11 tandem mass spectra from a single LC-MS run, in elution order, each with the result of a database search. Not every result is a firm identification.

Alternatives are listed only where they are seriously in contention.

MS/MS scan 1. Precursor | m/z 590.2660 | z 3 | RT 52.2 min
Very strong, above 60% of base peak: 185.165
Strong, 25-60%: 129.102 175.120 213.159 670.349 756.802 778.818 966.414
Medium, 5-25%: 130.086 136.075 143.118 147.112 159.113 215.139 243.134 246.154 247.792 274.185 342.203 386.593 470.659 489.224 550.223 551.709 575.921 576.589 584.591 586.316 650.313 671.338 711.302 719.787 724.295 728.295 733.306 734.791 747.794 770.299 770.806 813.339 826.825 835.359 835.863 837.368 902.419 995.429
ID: VITTNIC(cam)GSDQHMVR with a calcium ion in place of two protons (+37.947 Da); the site is not settled, 0.40
Ion assignments:
175.120 → y1
274.185 → y2
670.349 → y5
728.295 → y12²⁺
778.818 → y13²⁺
835.359 → y14²⁺
213.159 → b2
719.787 → y12-NH3²⁺
770.299 → y13-NH3²⁺
185.165 → a2
584.591 → p-NH3³⁺
770.806 → y13-NH3²⁺ M+1
835.863 → y14²⁺ M+1

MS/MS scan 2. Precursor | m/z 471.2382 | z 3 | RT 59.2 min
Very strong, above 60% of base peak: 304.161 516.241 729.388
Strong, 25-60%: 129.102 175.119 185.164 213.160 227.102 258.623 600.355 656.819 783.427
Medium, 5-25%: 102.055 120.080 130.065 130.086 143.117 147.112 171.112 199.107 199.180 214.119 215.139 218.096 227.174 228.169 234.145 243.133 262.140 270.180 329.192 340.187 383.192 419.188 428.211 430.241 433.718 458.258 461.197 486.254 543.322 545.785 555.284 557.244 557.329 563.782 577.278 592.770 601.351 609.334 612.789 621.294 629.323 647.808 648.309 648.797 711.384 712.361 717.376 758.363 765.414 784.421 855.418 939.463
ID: VADLEKEELLSK with a calcium ion in place of two protons (+37.947 Da) (unlocalised), 0.40
Ion assignments:
147.112 → y1
234.145 → y2
563.782 → y9²⁺
621.294 → y10²⁺
656.819 → y11²⁺
171.112 → b2
129.102 → y1-H2O
130.086 → y1-NH3
555.284 → y9-NH3²⁺
612.789 → y10-NH3²⁺
647.808 → y11-H2O²⁺
648.309 → y11-NH3²⁺
143.117 → a2
102.055 → immonium E

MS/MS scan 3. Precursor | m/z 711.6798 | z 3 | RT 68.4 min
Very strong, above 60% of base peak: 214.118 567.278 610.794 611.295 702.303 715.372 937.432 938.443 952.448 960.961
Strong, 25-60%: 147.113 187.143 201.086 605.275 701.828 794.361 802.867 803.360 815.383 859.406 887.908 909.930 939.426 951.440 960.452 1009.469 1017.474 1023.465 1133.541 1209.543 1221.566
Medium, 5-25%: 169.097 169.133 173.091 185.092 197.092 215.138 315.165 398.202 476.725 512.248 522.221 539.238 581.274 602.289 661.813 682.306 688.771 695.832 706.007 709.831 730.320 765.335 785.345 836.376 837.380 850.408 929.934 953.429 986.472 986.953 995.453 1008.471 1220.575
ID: VNTTIQISDTGIHPGSGVGNK with a calcium ion in place of two protons (+37.947 Da) (unlocalised), 0.40
Ion assignments:
147.113 → y1
715.372 → y8
682.306 → y14²⁺
802.867 → y16²⁺
859.406 → y17²⁺
909.930 → y18²⁺
960.452 → y19²⁺
1017.474 → y20²⁺
214.118 → b2
315.165 → b3
709.831 → b13²⁺
730.320 → y15-NH3²⁺
794.361 → y16-NH3²⁺
850.408 → y17-H2O²⁺
951.440 → y19-H2O²⁺
1008.471 → y20-H2O²⁺
197.092 → b2-NH3
398.202 → b4-H2O
706.007 → p-NH3³⁺
960.961 → y19²⁺ M+1

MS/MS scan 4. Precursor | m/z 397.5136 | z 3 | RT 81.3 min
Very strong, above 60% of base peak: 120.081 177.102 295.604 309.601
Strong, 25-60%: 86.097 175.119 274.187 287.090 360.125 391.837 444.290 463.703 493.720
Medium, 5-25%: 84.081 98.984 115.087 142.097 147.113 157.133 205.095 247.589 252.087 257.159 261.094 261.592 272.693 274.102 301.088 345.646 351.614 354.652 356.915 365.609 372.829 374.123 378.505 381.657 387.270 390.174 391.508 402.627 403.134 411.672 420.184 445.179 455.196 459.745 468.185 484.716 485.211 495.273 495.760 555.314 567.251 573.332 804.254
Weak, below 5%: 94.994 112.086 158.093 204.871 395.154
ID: GFFNNEGIVR with a calcium ion in place of two protons (+37.947 Da) (unlocalised), 0.90
Ion assignments:
175.119 → y1
274.187 → y2
387.270 → y3
444.290 → y4
420.184 → y7²⁺
493.720 → y8²⁺
567.251 → y9²⁺
378.505 → y9³⁺
205.095 → b2
804.254 → b7
158.093 → y1-NH3
257.159 → y2-NH3
354.652 → y6-NH3²⁺
411.672 → y7-NH3²⁺
484.716 → y8-H2O²⁺
485.211 → y8-NH3²⁺
177.102 → a2
391.508 → p-H2O³⁺
391.837 → p-NH3³⁺
86.097 → immonium L/I
112.086 → immonium R-NH3
120.081 → immonium F

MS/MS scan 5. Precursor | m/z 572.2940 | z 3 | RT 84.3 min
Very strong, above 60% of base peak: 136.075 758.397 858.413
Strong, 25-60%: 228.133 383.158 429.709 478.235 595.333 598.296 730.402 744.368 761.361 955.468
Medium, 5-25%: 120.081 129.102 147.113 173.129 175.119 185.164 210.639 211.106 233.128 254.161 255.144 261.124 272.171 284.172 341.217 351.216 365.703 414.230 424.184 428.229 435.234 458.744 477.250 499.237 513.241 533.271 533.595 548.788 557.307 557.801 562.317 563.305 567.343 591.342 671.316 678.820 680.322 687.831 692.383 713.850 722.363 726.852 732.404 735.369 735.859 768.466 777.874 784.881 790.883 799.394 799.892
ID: VQLVGDDLFVTNTKK, carrying a calcium ion in place of two protons (+37.947 Da) at an undetermined site, 0.40
Ion assignments:
147.113 → y1
591.342 → y5
687.831 → y12²⁺
744.368 → y13²⁺
228.133 → b2
341.217 → b3
784.881 → b14²⁺
129.102 → y1-H2O
678.820 → y12-H2O²⁺
735.369 → y13-H2O²⁺
735.859 → y13-NH3²⁺
799.394 → y14-H2O²⁺
799.892 → y14-NH3²⁺
211.106 → b2-NH3
120.081 → immonium F

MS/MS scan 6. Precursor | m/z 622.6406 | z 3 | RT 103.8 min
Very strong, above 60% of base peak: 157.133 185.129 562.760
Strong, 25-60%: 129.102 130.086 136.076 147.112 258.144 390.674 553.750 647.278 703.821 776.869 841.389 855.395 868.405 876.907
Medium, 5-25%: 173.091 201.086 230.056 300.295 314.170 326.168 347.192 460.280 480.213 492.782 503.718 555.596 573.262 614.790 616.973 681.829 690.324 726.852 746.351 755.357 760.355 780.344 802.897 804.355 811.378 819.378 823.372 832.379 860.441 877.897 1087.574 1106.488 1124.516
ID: LAETLVDPETGEILAEK with a calcium ion in place of two protons (+37.947 Da); the site is not settled, 0.40
Ion assignments:
147.112 → y1
347.192 → y3
460.280 → y4
1124.516 → y10
562.760 → y10²⁺
776.869 → y14²⁺
841.389 → y15²⁺
876.907 → y16²⁺
185.129 → b2
314.170 → b3
129.102 → y1-H2O
130.086 → y1-NH3
258.144 → y2-H2O
1106.488 → y10-H2O
553.750 → y10-H2O²⁺
832.379 → y15-H2O²⁺
868.405 → y16-NH3²⁺
157.133 → a2
616.973 → p-NH3³⁺
173.091 → internal-AE-CO
201.086 → internal-AE

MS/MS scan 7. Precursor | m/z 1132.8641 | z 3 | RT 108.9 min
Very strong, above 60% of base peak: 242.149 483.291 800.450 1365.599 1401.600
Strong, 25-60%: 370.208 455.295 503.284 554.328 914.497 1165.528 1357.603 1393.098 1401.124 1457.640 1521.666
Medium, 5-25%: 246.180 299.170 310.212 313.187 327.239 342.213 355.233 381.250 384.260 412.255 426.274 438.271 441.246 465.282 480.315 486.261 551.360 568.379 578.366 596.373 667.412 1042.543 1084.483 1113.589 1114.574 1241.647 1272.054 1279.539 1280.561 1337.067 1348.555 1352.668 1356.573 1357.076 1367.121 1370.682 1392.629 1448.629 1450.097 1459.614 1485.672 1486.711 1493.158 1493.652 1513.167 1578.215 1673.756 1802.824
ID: GALIGALAGNNDYINVESTDEQAQNPSIQEVK with a calcium ion in place of two protons (+37.947 Da); the site is not settled, 0.90
Ion assignments:
246.180 → y2
503.284 → y4
800.450 → y7
914.497 → y8
1042.543 → y9
1113.589 → y10
1241.647 → y11
1370.682 → y12
1802.824 → y16
1337.067 → y23²⁺
1365.599 → y24²⁺
1401.124 → y25²⁺
1457.640 → y26²⁺
1493.158 → y27²⁺
1521.666 → y28²⁺
1578.215 → y29²⁺
242.149 → b3
355.233 → b4
412.255 → b5
483.291 → b6
596.373 → b7
667.412 → b8
486.261 → y4-NH3
1352.668 → y12-H2O
1356.573 → y24-H2O²⁺
1357.076 → y24-NH3²⁺
1448.629 → y26-H2O²⁺
1513.167 → y28-NH3²⁺
465.282 → b6-H2O
578.366 → b7-H2O
327.239 → a4
384.260 → a5
455.295 → a6
568.379 → a7
313.187 → internal-GALA
1493.652 → y27²⁺ M+1

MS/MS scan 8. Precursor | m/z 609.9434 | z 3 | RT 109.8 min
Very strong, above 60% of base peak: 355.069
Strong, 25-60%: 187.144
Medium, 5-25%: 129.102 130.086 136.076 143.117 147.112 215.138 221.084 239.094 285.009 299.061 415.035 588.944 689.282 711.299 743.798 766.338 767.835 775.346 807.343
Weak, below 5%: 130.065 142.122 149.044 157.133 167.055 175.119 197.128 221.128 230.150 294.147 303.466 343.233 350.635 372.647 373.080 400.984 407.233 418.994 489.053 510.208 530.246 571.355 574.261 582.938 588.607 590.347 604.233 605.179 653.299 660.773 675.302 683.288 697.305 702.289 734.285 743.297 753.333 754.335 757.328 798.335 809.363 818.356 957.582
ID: TITFQDFQLSSDLM(ox)K plus a calcium ion in place of two protons (+37.947 Da), site not determined, 0.40
Ion assignments:
147.112 → y1
294.147 → y2
407.233 → y3
683.288 → y11²⁺
807.343 → y13²⁺
215.138 → b2
129.102 → y1-H2O
130.086 → y1-NH3
230.150 → y2-CH4SO
343.233 → y3-CH4SO
775.346 → y13-CH4SO²⁺
798.335 → y13-H2O²⁺
197.128 → b2-H2O
187.144 → a2
588.607 → p-CH4SO³⁺
588.944 → p-CH4SO³⁺ M+1

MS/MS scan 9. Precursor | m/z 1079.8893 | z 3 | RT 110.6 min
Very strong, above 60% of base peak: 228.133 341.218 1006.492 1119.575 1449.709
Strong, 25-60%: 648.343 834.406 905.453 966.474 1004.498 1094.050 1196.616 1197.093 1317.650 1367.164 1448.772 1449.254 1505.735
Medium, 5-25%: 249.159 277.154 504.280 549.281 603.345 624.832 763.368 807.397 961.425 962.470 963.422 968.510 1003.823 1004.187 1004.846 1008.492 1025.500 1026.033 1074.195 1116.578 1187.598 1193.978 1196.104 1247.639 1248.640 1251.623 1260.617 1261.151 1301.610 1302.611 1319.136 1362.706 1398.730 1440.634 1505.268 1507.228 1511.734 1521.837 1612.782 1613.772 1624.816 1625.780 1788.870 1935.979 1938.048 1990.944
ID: NILYVDQGFHNPLLYSDKITAADVSWTR selected as M+1, 0.99
Ion assignments:
549.281 → y4
648.343 → y5
763.368 → y6
834.406 → y7
905.453 → y8
1006.492 → y9
1119.575 → y10
1362.706 → y12
1449.709 → y13
1612.782 → y14
1935.979 → y17
968.510 → y17²⁺
1094.050 → y19²⁺
1196.104 → y21²⁺
1317.650 → y23²⁺
1367.164 → y24²⁺
1505.268 → y26²⁺
228.133 → b2
341.218 → b3
504.280 → b4
603.345 → b5
1187.598 → b10
1301.610 → b11
1511.734 → b13
1624.816 → b14
1251.623 → y22-NH3²⁺
249.159 → internal-LY-CO
277.154 → internal-LY
1302.611 → b11 M+1
1613.772 → y14 M+1

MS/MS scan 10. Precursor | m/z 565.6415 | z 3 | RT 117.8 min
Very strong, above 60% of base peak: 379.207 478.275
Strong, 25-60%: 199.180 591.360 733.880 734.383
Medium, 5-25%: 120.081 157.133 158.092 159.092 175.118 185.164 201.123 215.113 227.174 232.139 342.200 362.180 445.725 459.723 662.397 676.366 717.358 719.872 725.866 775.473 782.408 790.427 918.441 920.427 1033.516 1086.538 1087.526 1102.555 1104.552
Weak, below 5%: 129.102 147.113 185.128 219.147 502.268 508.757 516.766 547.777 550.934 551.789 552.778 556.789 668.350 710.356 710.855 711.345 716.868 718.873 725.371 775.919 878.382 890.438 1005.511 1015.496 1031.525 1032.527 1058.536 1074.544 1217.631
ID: LLDIQSPELAIVFGR plus an aluminium ion in place of three protons (+23.958 Da), site not determined, 0.90
Ion assignments:
175.118 → y1
232.139 → y2
379.207 → y3
478.275 → y4
591.360 → y5
662.397 → y6
775.473 → y7
556.789 → y10²⁺
227.174 → b2
342.200 → b3
920.427 → b8
1033.516 → b9
1104.552 → b10
1217.631 → b11
158.092 → y1-NH3
215.113 → y2-NH3
362.180 → y3-NH3
547.777 → y10-H2O²⁺
668.350 → y12-H2O²⁺
725.866 → y13-H2O²⁺
782.408 → y14-H2O²⁺
1015.496 → b9-H2O
1086.538 → b10-H2O
1087.526 → b10-NH3
199.180 → a2
1005.511 → a9
157.133 → internal-LA-CO
185.128 → internal-LA
120.081 → immonium F

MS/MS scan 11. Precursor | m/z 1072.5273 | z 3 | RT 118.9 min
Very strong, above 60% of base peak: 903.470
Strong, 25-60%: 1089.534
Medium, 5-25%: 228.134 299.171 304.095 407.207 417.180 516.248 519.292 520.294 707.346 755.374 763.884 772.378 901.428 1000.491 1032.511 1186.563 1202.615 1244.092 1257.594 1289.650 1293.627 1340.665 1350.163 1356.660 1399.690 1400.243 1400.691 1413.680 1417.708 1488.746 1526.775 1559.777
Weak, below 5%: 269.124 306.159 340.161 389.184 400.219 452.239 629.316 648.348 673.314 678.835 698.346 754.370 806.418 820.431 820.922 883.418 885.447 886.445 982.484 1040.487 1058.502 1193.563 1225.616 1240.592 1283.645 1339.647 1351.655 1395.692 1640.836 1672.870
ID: KGGVIQ(deam)SEGYRESHALYHATM(ox)EALHGVTR selected as M+1, 0.40 / KGGVIQSEGYRESHALYHATM(ox)EALHGVTR selected as M+2, 0.15
Ion assignments under the best match:
1089.534 → y19-NH3²⁺

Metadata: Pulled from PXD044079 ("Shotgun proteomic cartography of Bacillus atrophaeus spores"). Source organism: Bacillus atrophaeus ATCC 9372. The sample: strain: ATCC 9372; material: spores; extract: SDS-PAGE single band, trypsin digest. Digestion: trypsin. Which instrument? Q Exactive HF.